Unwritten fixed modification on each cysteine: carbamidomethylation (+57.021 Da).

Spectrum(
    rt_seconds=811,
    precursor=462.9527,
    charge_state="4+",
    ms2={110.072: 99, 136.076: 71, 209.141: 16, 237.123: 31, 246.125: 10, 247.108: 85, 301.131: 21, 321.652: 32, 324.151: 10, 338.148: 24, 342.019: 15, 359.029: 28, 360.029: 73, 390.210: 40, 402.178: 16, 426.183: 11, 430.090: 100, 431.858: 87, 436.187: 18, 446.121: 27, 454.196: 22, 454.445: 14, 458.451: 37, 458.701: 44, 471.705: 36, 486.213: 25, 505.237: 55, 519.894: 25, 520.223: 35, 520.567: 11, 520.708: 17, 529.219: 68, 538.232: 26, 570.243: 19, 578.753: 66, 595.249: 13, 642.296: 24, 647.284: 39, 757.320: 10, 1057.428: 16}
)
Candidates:
* QYTYHVDANDHDQSR 0.99
Mods: none; Calculated monoisotopic mass: 1847.7823 Da; Mass error: -0.3 ppm; Bonds covered: 11 of 14; Protein: Semenogelin-1 (SEMG1, P04279); Protein positions: 66-80; Taxon: Homo sapiens; Residues whose order the peaks leave open: Q1-Y2, Q13-R15
Annotation: 110.072 (imm H); 136.076 (imm Y); 301.131 (YH internal); 321.652 (y5^2+); 338.148 (b5-18^2+); 390.210 (y3); 402.178 (TYH internal); 431.858 (y11^3+); 436.187 (y7^2+); 458.451 (parent-18^4+); 458.701 (parent-17^4+); 471.705 (y8^2+); 486.213 (y12^3+); 505.237 (y4); 519.894 (y13^3+); 520.708 (y9-17^2+); 529.219 (y9^2+); 538.232 (b4-18); 570.243 (y10-17^2+); 578.753 (y10^2+); 595.249 (b10-18^2+); 642.296 (y5); 647.284 (y11^2+); 757.320 (y6); 1057.428 (y9)

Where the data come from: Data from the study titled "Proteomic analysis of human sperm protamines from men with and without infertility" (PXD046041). Organism of origin: Homo sapiens. Conditions of this sample: material: sperm; extract: acid-extracted protamines, gel bands of protamine 1 and 2. Digest: trypsin. Run on Orbitrap Fusion Lumos.